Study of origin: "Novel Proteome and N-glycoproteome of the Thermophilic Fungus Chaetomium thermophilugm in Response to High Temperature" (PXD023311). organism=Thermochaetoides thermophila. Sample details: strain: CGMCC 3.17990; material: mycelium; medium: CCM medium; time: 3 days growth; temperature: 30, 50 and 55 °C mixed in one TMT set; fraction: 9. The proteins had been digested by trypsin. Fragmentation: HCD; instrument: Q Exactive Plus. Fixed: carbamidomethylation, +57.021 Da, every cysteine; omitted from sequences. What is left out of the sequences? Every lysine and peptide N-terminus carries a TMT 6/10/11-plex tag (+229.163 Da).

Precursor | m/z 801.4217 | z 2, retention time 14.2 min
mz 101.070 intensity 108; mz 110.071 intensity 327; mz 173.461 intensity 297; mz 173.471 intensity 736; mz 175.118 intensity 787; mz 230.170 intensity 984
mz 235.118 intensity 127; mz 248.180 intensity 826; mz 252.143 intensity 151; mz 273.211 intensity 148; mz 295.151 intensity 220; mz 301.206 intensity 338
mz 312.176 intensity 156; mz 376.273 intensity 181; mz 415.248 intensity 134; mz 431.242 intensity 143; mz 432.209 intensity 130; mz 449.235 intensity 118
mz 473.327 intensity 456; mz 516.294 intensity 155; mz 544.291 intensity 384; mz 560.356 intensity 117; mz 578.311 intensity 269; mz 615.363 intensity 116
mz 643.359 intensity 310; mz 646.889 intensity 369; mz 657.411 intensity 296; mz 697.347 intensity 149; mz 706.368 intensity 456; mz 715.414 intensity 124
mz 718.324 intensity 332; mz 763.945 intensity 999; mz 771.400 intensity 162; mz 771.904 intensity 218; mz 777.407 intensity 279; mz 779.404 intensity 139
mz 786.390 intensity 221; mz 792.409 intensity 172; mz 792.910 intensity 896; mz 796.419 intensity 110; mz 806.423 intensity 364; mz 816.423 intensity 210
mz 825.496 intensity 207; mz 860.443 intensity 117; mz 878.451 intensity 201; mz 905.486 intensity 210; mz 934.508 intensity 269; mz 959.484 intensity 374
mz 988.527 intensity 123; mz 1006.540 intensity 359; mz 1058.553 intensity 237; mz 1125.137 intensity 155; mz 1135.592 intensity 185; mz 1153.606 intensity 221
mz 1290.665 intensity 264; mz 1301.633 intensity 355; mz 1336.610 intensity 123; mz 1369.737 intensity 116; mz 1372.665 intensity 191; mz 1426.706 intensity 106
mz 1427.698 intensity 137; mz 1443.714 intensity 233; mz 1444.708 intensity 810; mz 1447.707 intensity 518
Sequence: ANEVYVTFHHR
Estimated confidence: 99%
Alternatives: n/a
Modifications: only the fixed ones; Cleavages seen: 10 of 10; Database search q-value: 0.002; Termini: one end was not made by the enzyme; Order not fixed by the main ion series: none
Annotated peaks: y1 +R at 175.118 | y2 +H at 312.176 | y3 +H at 449.235 | y5 +TF at 697.347 | y6 +V at 796.419 | y7 +Y at 959.484 | y8 +V at 1058.553 | y10 +NE at 1301.633 | b1 +A at 301.206 | b2 +N at 415.248 | b3 +E at 544.291 | b4 +V at 643.359 | b5 +Y at 806.423 | b6 +V at 905.486 | b7 +T at 1006.540 | b8 +F at 1153.606 | b9 +H at 1290.665 | y2-NH3 at 295.151 | y3-NH3 at 432.209 | b7-H2O at 988.527 | b8-H2O at 1135.592 | a1 at 273.211 | a3 at 516.294 | a4 at 615.363 | p-H2O++ at 792.409 | p-NH3++ at 792.910 | H immonium at 110.071 | tag ion at 230.170